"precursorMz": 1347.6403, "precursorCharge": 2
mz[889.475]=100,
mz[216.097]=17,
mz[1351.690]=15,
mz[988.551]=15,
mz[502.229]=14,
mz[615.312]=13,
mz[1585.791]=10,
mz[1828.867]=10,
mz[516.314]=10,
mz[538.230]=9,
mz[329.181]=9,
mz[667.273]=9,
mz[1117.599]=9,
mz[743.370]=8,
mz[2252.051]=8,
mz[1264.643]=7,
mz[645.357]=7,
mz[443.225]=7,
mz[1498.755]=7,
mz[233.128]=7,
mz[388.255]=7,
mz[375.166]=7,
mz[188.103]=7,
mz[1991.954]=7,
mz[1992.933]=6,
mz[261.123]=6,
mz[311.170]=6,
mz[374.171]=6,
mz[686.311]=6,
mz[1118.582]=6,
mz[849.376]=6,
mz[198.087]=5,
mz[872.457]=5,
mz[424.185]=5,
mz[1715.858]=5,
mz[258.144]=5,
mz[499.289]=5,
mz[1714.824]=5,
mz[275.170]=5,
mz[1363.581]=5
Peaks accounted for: y2 +QK at 275.170, y3 +I at 388.255, y4 +Q at 516.314, y5 +E at 645.357, y7 +PF at 889.475, y8 +V at 988.551, y9 +E at 1117.599, y10 +F at 1264.643, y11 +S at 1351.690, y12 +F at 1498.755, y13 +S at 1585.791, y14 +E at 1714.824, y15 +N at 1828.867, y16 +Y at 1991.954, y18 +PY at 2252.051, b2 +NT at 216.097, b3 +L at 329.181, b4 +N at 443.225, y2-NH3 at 258.144, y4-NH3 at 499.289, y7-NH3 at 872.457, b2-H2O at 198.087, b3-H2O at 311.170, b6-NH3 at 686.311, b7-NH3 at 849.376, a2 at 188.103, internal PY-CO at 233.128, internal PY at 261.123, internal PFE at 374.171, internal NPY at 375.166, internal PYY at 424.185, internal PFEQ at 502.229, internal NPYY at 538.230, internal PFEQI at 615.312, internal PYYNE at 667.273, internal PFEQIQ at 743.370
What it could be:
1) NTLNPYYNESFSFEVPFEQIQK	99%
Calculated monoisotopic mass: 2693.2649 Da | Precursor mass error: +0.4 ppm | Matched intensity: 95% | Bond coverage: 17 of 21 | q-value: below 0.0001 | Organism: Mus musculus | Observed mass: 2693.266 Da | Order not fixed by the main ion series: N1-T2, P5-Y6, P16-F17, Q21-K22

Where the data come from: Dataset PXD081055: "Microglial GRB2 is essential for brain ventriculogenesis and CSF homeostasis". Taxon: Mus musculus. The sample: material: whole brain; genotype: microglia-specific Grb2 knockout (Cx3cr1-Cre Grb2 fl/fl); health: hydrocephalus. Protein cleavage by trypsin. Instrument and fragmentation method: Q Exactive Plus, HCD.